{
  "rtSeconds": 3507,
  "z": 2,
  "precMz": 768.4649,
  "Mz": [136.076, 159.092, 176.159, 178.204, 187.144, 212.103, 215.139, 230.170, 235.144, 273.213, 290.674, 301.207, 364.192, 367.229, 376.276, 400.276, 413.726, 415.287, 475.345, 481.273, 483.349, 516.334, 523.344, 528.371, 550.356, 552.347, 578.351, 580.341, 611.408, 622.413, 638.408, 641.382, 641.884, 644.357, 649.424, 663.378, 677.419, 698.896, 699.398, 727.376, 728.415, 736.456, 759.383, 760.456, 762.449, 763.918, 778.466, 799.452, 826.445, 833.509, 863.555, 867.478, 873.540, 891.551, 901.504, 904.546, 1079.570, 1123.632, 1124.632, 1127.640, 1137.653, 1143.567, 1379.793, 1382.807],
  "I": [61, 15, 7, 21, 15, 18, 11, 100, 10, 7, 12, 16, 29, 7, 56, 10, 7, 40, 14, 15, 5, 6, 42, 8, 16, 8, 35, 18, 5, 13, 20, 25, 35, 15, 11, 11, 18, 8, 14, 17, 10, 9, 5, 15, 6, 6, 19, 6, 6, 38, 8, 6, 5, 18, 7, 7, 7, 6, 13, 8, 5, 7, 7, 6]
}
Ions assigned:
y1 +K(tmt): 376.276
y2 +F: 523.344
b1 +(tmt)-A: 301.207
b2 +V: 400.276
b5 +VND: 728.415
b6 +A: 799.452
a1: 273.213
cleaved tag: 230.170
Likeliest peptide: (tmt)-AVVNDATIFK(tmt) (0.90)
Modified residues: a TMT 6/10/11-plex tag on the N-terminus and a TMT 6/10/11-plex tag on K10
Precursor mass error: +1.8 ppm
Explained intensity: 24%
Bonds covered: 6 of 9
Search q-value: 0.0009
Protein match: Cullin-5 (Cul5, Q9D5V5)
Taxon: Mus musculus
Probable co-eluting peptide: (tmt)-HNVM(ox)VSTEWAAPNVFK(tmt), 3+, precursor 768.75. Ions: b2 481.273, b3 580.341, y3 622.413, b4 727.376, y4 736.456, b5 826.445, y5 833.509, y6 904.546, b8 1143.567

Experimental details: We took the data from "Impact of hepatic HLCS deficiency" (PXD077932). In terms of species, the sample is from Mus musculus. Sample conditions: run type: fraction series; material: liver; genotype: Hlcs floxed; time: 24 h fasted; tmt mix: eGFP-injected control and iCre-injected Hlcs liver knockout; fraction: 8. enzyme=trypsin. The instrument was Orbitrap Fusion Lumos, and the fragmentation method was HCD.